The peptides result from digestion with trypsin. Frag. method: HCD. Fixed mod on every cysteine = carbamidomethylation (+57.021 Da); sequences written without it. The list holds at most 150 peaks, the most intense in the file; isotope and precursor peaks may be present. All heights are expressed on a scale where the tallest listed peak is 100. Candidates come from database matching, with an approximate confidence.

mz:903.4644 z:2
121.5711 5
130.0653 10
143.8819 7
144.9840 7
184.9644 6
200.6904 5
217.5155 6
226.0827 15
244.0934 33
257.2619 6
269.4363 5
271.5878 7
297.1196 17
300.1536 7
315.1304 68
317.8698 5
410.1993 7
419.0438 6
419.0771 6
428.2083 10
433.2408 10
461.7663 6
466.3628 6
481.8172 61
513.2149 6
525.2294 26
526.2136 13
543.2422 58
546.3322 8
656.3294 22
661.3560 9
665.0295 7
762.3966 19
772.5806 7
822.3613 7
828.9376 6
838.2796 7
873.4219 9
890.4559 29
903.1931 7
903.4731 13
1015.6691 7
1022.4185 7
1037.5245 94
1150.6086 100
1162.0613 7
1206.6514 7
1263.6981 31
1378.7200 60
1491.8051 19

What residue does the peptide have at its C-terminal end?
K, that is, lysine.

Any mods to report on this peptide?
Yes. To be listed: acetylation on the N-terminus.

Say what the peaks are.
y4: 433.24
y5 +L: 546.33
y6 +D: 661.36
y7 +T: 762.40
y8 +Q: 890.46
y9 +F: 1037.52
y10 +I: 1150.61
y11 +I: 1263.70
y12 +D: 1378.72
y13 +L: 1491.81
b2 +(+42.01)-SN: 244.09
b3 +A: 315.13
b4 +L: 428.21
b5 +D: 543.24
b6 +I: 656.33
y8-NH3: 873.42
b2-H2O: 226.08
b3-H2O: 297.12
b4-H2O: 410.20
b5-H2O: 525.23
b5-NH3: 526.21
parent^2: 903.47
internal-ALD: 300.15

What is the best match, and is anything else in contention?
(+42.01)-SNALDIIFQTDLTGQK (confidence 99%)